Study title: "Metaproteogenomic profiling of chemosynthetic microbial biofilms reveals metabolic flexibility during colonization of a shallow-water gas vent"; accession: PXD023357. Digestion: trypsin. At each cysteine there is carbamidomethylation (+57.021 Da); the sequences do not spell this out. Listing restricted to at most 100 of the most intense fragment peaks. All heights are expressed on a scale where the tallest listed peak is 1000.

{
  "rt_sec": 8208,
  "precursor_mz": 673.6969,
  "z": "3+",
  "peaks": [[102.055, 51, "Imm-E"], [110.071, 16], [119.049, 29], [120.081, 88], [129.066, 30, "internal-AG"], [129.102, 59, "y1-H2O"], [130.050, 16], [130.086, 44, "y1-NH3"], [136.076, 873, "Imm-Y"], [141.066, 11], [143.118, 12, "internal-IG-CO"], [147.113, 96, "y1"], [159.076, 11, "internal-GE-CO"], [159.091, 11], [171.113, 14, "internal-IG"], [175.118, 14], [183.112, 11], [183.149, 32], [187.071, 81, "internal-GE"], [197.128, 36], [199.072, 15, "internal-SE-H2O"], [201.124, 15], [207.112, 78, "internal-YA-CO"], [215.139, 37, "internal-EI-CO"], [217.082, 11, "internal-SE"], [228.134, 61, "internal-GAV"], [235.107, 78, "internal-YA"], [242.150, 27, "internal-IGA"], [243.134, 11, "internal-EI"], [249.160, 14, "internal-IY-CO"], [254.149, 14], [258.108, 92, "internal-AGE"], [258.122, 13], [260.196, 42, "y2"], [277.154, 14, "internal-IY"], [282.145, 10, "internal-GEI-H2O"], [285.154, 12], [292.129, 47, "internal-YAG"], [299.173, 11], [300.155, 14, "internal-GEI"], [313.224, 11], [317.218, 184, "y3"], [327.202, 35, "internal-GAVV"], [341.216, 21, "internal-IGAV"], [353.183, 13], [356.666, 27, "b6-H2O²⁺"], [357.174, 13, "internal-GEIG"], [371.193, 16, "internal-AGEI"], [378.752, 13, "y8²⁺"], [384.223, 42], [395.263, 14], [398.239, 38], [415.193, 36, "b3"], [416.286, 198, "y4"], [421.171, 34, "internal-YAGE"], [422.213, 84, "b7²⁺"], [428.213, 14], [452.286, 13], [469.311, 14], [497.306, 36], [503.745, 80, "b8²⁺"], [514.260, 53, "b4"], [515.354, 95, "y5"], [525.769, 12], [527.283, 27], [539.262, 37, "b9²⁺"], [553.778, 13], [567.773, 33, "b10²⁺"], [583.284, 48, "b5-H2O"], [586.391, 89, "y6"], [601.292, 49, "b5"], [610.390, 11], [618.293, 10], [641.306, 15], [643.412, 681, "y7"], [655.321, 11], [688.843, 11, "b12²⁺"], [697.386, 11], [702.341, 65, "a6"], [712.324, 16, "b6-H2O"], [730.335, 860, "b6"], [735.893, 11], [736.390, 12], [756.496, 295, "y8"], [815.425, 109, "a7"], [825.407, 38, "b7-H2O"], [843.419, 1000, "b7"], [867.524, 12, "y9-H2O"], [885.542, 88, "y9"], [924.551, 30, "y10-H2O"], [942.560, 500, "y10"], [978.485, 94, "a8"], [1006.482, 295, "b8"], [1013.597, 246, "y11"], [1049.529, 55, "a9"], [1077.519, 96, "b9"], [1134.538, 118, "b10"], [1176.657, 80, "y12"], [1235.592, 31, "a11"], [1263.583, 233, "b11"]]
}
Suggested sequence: REEVSEIYAGEIGAVVGLK
Confidence: 99%
Runners-up: n/a
Mods: none
Chemical formula: C89H147N23O30
Monoisotopic mass: 2018.0684 Da
Matched intensity: 92%
Bonds covered: 16 of 18
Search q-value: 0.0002
Residues the ladder does not order: R1-E3